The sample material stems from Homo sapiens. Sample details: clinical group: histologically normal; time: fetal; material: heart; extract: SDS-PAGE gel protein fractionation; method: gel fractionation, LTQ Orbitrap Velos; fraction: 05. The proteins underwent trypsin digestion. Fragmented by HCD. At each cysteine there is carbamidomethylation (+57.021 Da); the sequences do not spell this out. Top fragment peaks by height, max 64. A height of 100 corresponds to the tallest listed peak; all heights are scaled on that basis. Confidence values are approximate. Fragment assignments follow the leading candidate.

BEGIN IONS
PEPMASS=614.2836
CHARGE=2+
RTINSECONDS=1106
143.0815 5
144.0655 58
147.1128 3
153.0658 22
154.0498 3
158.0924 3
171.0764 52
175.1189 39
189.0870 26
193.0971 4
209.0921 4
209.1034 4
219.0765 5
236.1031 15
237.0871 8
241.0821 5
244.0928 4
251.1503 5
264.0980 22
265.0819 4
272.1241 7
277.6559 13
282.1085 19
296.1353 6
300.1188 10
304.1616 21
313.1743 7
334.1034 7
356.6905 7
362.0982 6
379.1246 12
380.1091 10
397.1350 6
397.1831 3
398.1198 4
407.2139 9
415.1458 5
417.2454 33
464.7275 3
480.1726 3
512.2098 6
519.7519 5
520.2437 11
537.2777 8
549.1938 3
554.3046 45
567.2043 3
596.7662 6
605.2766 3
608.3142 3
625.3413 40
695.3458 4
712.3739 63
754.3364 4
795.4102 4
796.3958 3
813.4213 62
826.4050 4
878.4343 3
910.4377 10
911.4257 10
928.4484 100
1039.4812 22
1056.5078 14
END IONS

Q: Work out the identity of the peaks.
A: 175.1189: y1 +R | 304.1616: y2 +E | 417.2454: y3 +L | 554.3046: y4 +H | 625.3413: y5 +A | 313.1743: y5(2+) | 712.3739: y6 +S | 356.6905: y6(2+) | 813.4213: y7 +T | 407.2139: y7(2+) | 928.4484: y8 +D | 464.7275: y8(2+) | 1056.5078: y9 +Q | 300.1188: b2 +[Acetyl]-EQ | 415.1458: b3 +D | 158.0924: y1-17 | 537.2777: y4-17 | 608.3142: y5-17 | 695.3458: y6-17 | 795.4102: y7-18 | 796.3958: y7-17 | 910.4377: y8-18 | 911.4257: y8-17 | 1039.4812: y9-17 | 519.7519: y9-18(2+) | 520.2437: y9-17(2+) | 282.1085: b2-18 | 397.1350: b3-18 | 398.1198: b3-17 | 144.0655: a1 | 272.1241: a2 | 605.2766: p-18(2+) | 171.0764: internal TS-18 | 189.0870: internal TS | 209.1034: internal AH | 244.0928: internal QD | 251.1503: internal HL | 296.1353: internal SAH | 397.1831: internal TSAH

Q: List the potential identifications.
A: [Acetyl]-EQDTSAHLER
Match confidence: 0.99

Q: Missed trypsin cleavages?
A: The peptide contains none.

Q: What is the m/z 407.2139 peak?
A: The ion y7(2+) accounts for m/z 407.2139: the last 7 residues (TSAHLER), charge 2+.

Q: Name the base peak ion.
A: m/z 928.4484 is due to y8, that is, the last 8 residues (DTSAHLER), charge 1+.

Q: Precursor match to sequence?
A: Referenced to the computed m/z of 614.2836, the error is -0.1 ppm.